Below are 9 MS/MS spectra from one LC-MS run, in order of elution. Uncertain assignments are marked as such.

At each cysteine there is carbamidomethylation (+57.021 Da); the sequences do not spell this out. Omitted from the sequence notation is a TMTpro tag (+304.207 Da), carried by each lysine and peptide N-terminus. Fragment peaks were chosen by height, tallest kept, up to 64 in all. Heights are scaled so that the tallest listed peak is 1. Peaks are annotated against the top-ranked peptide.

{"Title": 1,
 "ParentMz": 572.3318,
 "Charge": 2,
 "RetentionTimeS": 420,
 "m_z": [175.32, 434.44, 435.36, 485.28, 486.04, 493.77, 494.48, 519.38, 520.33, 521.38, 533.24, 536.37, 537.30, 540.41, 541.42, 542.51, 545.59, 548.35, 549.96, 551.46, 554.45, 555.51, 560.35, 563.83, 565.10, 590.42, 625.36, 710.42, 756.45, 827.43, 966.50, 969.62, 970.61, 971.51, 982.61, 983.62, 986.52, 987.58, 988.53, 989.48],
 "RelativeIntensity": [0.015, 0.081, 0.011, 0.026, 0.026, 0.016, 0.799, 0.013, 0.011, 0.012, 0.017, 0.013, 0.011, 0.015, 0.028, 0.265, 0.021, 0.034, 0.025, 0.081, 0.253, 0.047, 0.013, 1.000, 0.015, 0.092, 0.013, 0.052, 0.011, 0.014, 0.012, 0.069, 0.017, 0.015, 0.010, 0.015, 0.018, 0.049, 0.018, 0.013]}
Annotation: 563.83 p-H2O++ | 554.45 y5+ | 590.42 b2+ | 434.44 b1+ | 969.62 b6+ | 710.42 y6+ | 555.51 y5+ M+1 | 485.28 b6++ | 970.61 b6+ M+1 | 435.36 b1+ M+1
Peptide: ERPPGQR, probability 80%
Observed mass: 1142.649 Da

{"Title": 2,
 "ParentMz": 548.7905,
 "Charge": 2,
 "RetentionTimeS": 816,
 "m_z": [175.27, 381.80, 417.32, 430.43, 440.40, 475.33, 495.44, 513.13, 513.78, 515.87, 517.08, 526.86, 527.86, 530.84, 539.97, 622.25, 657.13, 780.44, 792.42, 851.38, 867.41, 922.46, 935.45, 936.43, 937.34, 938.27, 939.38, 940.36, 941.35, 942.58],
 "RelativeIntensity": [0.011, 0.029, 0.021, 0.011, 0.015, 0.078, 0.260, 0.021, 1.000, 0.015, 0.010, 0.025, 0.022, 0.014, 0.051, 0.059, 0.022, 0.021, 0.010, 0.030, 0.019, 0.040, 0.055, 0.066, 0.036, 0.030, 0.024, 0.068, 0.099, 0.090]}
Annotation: 622.25 b3+ | 539.97 p-H2O++ | 922.46 b7+ | 851.38 b6+ | 780.44 b5+
Peptide: GMEGTAAR, probability 90%
PTMs: only the fixed ones | Elemental formula: C38[13C]7H78N12[15N]2O15S | Calculated monoisotopic mass: 1095.5667 Da | Error: -0.3 ppm | Bond coverage: 4 of 7 | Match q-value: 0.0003 | Observed mass: 1095.566 Da

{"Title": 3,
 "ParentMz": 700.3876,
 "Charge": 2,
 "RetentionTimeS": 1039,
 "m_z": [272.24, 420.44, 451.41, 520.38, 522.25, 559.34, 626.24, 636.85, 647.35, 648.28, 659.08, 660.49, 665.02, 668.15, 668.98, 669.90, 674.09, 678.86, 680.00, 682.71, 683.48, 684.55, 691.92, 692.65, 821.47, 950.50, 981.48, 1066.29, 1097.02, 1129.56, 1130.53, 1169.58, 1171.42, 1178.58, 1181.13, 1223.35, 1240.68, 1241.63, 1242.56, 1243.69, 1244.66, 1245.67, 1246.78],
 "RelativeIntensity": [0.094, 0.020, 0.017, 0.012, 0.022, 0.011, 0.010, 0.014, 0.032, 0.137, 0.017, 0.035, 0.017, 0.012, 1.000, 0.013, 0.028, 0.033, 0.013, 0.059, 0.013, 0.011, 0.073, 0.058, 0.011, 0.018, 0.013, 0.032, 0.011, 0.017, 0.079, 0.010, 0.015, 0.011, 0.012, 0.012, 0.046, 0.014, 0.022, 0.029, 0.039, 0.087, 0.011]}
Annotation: 420.44 b1+
Peptide: DQTNEGK, probability 85%
PTMs: only the fixed ones | Elemental formula: C46[13C]14H100N12[15N]4O21 | Calculated monoisotopic mass: 1398.7600 Da | Error: +0.5 ppm | Bond coverage: 1 of 6 | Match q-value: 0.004 | Observed mass: 1398.761 Da

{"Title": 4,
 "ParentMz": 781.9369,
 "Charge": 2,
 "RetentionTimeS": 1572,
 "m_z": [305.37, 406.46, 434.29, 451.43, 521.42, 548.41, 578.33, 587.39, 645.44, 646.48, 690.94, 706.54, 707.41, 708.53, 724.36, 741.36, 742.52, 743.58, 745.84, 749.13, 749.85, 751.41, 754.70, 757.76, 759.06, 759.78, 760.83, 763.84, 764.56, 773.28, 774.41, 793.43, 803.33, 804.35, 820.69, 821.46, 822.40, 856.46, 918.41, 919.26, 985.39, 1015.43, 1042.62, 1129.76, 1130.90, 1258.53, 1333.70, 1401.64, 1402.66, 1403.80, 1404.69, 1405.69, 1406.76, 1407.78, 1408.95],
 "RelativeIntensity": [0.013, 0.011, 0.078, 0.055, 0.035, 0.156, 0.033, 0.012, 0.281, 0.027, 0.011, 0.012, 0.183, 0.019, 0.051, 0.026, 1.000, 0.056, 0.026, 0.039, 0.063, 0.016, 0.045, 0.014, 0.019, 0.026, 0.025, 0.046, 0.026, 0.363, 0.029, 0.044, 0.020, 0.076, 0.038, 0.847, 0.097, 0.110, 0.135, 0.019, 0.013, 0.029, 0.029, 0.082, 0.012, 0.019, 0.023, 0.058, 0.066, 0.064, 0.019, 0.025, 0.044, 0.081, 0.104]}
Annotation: 742.52 y4+ | 821.46 b5+ | 773.28 p-H2O++ | 645.44 y3+ | 707.41 b4+ | 548.41 y2+ | 918.41 b6+ | 856.46 y5+ | 822.40 b5+ M+1 | 1129.76 y8+ | 804.35 b5-NH3+ | 743.58 y4+ M+1 | 451.43 y1+ | 793.43 a5+ | 521.42 b2+ | 578.33 b3+ | 1015.43 b7+ | 1042.62 y7+ | 646.48 y3+ M+1 | 803.33 b5-H2O+ | 919.26 b6+ M+1 | 708.53 b4+ M+1 | 1130.90 y8+ M+1
Peptide: ESGENPPPK, probability 99%
PTMs: only the fixed ones | Elemental formula: C56[13C]14H113N13[15N]4O22 | Calculated monoisotopic mass: 1561.8597 Da | Error: -0.3 ppm | Bond coverage: 8 of 8 | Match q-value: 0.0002 | Observed mass: 1561.859 Da

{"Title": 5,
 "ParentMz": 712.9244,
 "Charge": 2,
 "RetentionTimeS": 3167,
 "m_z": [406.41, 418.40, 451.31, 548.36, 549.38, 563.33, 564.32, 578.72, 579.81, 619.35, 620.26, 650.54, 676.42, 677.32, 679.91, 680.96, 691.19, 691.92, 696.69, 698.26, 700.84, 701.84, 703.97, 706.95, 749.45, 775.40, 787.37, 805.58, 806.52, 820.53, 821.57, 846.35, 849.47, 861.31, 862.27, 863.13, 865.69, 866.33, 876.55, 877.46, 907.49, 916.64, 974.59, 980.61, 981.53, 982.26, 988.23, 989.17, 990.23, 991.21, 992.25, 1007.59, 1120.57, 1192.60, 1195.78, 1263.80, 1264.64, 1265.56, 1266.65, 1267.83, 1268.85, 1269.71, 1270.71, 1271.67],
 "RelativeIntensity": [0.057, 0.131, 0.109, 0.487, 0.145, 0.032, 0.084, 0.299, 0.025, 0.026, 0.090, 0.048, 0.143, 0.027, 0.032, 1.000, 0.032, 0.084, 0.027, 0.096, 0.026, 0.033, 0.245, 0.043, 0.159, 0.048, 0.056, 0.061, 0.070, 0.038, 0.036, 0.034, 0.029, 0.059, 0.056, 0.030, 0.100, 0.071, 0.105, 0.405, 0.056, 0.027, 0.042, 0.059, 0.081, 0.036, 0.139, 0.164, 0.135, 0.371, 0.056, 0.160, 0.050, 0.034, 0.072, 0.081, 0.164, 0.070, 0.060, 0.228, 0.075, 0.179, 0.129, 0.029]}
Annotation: 548.36 y2+ | 877.46 b6+ | 703.97 p-H2O++ | 1007.59 y7+ | 749.45 b4+ | 549.38 b2+ | 676.42 y4+ | 418.40 b1+ | 451.31 y1+ | 876.55 y6+ | 620.26 b3+ | 806.52 b5+ | 805.58 y5+ | 974.59 b7+ | 849.47 a6+ | 677.32 y4+ M+1 | 619.35 y3+
Peptide: LMAEGAPK, probability 99%
PTMs: only the fixed ones | Elemental formula: C51[13C]14H111N11[15N]4O17S | Calculated monoisotopic mass: 1423.8354 Da | Error: -0.8 ppm | Bond coverage: 7 of 7 | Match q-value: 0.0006 | Observed mass: 1423.834 Da

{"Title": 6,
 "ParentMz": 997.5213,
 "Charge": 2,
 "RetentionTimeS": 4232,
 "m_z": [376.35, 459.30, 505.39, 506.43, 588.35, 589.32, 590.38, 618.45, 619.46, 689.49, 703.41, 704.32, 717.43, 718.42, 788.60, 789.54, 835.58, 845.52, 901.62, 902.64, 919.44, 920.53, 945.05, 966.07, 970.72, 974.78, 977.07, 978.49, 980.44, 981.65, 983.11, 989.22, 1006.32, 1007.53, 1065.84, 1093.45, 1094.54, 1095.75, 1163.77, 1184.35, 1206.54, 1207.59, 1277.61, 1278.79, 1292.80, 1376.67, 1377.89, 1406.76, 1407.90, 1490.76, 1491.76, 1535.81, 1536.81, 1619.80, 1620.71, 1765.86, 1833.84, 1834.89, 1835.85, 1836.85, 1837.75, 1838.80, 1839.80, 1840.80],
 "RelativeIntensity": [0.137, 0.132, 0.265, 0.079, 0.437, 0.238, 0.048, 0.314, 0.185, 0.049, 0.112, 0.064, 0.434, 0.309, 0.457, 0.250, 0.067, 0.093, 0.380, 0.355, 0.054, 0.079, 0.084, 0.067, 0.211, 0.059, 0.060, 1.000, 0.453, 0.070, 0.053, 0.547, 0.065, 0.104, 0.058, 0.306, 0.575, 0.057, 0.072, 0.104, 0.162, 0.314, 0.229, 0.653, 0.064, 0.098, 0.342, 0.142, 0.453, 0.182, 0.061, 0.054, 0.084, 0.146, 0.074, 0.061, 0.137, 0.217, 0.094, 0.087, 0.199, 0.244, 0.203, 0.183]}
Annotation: 788.60 b5+ | 588.35 y5+ | 717.43 b4+ | 901.62 b6+ | 618.45 b3+ | 1093.45 y10+ | 505.39 b2+ | 789.54 b5+ M+1 | 1277.61 y12+ | 970.72 b7-H2O+ | 1206.54 y11+ | 1406.76 b11+ | 376.35 b1+ | 459.30 y4+ | 703.41 y6+ | 1376.67 y13+ | 506.43 b2+ M+1 | 704.32 y6+ M+1 | 919.44 y8+ | 1535.81 b12+ | 689.49 a4+
Peptide: AELVAISSSEDEGNLR, probability 99%
PTMs: only the fixed ones | Elemental formula: C77[13C]7H141N21[15N]2O32 | Calculated monoisotopic mass: 1993.0289 Da | Error: -0.4 ppm | Bond coverage: 10 of 15 | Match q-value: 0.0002 | Observed mass: 1993.028 Da

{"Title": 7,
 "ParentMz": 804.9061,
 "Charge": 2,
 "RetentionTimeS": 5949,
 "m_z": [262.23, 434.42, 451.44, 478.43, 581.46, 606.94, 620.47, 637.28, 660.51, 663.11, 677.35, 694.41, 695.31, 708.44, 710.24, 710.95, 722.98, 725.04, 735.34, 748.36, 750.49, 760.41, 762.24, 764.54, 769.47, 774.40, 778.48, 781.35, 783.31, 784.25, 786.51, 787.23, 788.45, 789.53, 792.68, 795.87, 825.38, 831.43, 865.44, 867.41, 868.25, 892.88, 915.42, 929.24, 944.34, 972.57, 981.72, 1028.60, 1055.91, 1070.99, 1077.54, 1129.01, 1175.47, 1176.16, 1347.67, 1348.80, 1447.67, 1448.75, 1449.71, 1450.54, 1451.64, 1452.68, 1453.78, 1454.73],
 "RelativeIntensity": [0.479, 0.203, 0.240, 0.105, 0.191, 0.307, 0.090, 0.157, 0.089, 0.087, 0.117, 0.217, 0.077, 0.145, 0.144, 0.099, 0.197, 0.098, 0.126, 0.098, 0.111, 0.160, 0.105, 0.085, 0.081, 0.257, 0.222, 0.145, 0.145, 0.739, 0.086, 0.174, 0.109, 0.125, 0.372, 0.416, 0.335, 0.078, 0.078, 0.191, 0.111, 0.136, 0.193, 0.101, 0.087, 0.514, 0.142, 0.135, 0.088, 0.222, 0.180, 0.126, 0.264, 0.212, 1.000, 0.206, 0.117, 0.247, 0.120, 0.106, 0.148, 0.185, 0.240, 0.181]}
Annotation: 1347.67 b8+ | 784.25 y6+ | 972.57 b5+ | 262.23 y2+ | 795.87 p-H2O++ | 825.38 b4+ | 1175.47 y9+ | 694.41 b3+ | 1348.80 b8+ M+1 | 434.42 b1+ | 915.42 y7+ | 581.46 b2+ | 637.28 y5+ | 1028.60 y8+ | 695.31 b3+ M+1
Peptide: EFIMFPYDSR, probability 99%
PTMs: only the fixed ones | Elemental formula: C69[13C]7H110N14[15N]2O20S | Calculated monoisotopic mass: 1607.7979 Da | Error: -0.1 ppm | Bond coverage: 6 of 9 | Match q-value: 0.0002 | Observed mass: 1607.798 Da

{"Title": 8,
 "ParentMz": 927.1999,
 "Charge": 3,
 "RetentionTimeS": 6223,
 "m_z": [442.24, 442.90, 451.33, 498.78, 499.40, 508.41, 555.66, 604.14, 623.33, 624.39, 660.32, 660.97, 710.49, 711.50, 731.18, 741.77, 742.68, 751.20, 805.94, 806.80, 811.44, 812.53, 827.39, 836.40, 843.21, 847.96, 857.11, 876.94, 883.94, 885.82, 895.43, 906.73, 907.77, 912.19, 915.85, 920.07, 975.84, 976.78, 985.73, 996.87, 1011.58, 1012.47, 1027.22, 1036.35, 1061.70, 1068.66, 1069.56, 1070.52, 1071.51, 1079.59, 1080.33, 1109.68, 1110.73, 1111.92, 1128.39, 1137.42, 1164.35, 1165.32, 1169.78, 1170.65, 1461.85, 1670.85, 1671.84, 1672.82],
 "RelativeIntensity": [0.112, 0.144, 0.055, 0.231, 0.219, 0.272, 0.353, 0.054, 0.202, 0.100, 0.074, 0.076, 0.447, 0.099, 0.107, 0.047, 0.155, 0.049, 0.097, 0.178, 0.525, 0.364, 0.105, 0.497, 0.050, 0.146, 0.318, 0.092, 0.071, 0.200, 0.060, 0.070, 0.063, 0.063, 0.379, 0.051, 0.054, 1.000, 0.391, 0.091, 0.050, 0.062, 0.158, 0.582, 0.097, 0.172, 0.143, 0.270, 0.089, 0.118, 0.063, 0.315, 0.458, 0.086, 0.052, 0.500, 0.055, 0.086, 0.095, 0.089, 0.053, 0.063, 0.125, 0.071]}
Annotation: 811.44 y5+ | 836.40 y13++ | 710.49 y4+ | 555.66 b7++ or b2+ | 1109.68 b7+ | 508.41 y2+ | 1070.52 b17-H2O++ or b17-NH3++ | 498.78 b6++ | 623.33 y3+ | 1068.66 y8+ | 847.96 b12-H2O++ or b12-NH3++ | 1079.59 b17++ | 442.24 b5++ | 731.18 y11++ | 711.50 y4+ M+1 | 805.94 b11++ | 1169.78 y9+ | 996.87 b6+ | 1170.65 y9+ M+1 | 1165.32 b19++ | 906.73 y6-H2O+ | 1670.85 y13+ | 451.33 y1+ | 604.14 b8++ | 1011.58 y7+
Peptide: LHSLQLLPIYQTGSLTSDGK, probability 99%
PTMs: only the fixed ones | Elemental formula: C113[13C]14H209N27[15N]4O37 | Calculated monoisotopic mass: 2778.5777 Da | Error: +0.1 ppm | Bond coverage: 13 of 19 | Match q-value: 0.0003 | Observed mass: 2778.578 Da

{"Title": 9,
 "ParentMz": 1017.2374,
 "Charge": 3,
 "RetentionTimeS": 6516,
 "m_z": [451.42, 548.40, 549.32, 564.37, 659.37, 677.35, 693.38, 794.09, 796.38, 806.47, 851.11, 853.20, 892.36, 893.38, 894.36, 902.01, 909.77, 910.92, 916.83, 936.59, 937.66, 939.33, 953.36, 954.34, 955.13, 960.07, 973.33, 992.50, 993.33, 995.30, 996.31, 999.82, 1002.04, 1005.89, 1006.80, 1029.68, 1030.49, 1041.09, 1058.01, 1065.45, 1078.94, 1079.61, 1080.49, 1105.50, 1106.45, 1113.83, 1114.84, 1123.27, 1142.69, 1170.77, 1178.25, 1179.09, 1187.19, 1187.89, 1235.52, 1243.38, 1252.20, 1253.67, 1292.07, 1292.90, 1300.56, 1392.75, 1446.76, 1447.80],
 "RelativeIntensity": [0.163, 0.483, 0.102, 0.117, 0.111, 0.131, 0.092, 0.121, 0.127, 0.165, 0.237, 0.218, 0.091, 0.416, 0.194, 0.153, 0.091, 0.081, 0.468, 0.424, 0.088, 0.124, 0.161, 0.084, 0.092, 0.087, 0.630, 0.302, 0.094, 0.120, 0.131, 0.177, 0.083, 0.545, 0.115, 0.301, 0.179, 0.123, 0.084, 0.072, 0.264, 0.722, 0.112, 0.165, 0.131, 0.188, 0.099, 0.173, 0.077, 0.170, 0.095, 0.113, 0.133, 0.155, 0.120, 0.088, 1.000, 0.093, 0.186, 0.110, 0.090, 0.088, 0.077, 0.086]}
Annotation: 1079.61 b16++ | 973.33 b14++ | 548.40 y2+ | 916.83 b13++ | 936.59 b5+ | 893.38 y5+ | 992.50 y6+ | 1029.68 b15++ | 851.11 b12++ | 894.36 y5+ M+1 | 1292.07 y20++ | 1170.77 y18++ | 1105.50 y7+ | 806.47 y4+ | 451.42 y1+ | 1187.19 b18++ | 677.35 y3+ | 1106.45 y7+ M+1 | 794.09 b11++ | 659.37 y3-H2O+ | 549.32 y2+ M+1 | 1178.25 b18-H2O++ | 993.33 y6+ M+1 | 693.38 b3-NH3+ | 1300.56 b20++ | 937.66 b5+ M+1 | 1392.75 b9+ | 1447.80 y10-NH3+ M+1 | 1058.01 y16++ | 1446.76 y10-NH3+
Peptide: YQNLLPLFVGHNMLLVSEEPK, probability 99%
PTMs: only the fixed ones | Elemental formula: C129[13C]14H227N29[15N]4O37S | Calculated monoisotopic mass: 3048.6967 Da | Error: -2.1 ppm | Bond coverage: 14 of 20 | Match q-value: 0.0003 | Observed mass: 3048.690 Da

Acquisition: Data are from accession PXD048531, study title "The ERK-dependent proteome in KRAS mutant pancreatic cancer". Sample origin: Homo sapiens. Urea lysis, reduction/alkylation, LysC/trypsin digestion, TMTpro 16-plex labelling, high-pH RP fractionation (24 proteome fractions; Fe-NTA then TiO2 phosphoenrichment), nanoLC C18 120 min on Orbitrap Fusion Lumos, SPS-MS3 for proteome, HCD MS2 for phosphoproteome. Sample details: material: cultured cells; health: pancreatic ductal adenocarcinoma (KRAS mutant); extract: total peptides (global proteome); multiplexed conditions: SCH772984 1 uM vs vehicle (DMSO), 1 h and 24 h; fraction: 8. Proteins were cut into peptides with trypsin. Acquisition: CID on Orbitrap Fusion Lumos. Expect fragment mass errors of up to 0.5 m/z.